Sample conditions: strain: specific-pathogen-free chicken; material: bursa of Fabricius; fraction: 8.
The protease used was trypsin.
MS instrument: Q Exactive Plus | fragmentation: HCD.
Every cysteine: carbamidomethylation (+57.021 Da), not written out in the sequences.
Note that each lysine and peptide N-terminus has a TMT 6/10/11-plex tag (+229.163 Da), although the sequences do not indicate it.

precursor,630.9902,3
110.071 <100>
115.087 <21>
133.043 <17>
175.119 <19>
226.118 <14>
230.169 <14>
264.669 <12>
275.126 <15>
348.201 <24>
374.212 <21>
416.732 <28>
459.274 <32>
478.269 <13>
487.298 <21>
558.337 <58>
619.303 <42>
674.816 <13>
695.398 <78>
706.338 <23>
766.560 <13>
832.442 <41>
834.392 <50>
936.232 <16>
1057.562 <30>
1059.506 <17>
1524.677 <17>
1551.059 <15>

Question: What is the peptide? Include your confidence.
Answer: {"GTACSQPQHHALAQR": "high"}

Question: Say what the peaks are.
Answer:
- imm(H), 110.071
- imm(C(cam)), 133.043
- y1, 175.119
- int QP, 226.118
- tag ion, 230.169
- int HH, 275.126
- y6 2+, 348.201
- y3, 374.212
- y7 2+, 416.732
- b3, 459.274
- y4, 487.298
- y5, 558.337
- b4, 619.303
- y6, 695.398
- b5, 706.338
- y7, 832.442
- b6, 834.392
- y9, 1057.562
- b8, 1059.506

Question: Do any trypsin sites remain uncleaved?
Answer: There are none.

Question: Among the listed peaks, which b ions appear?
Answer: b3, b4, b5, b6 and b8.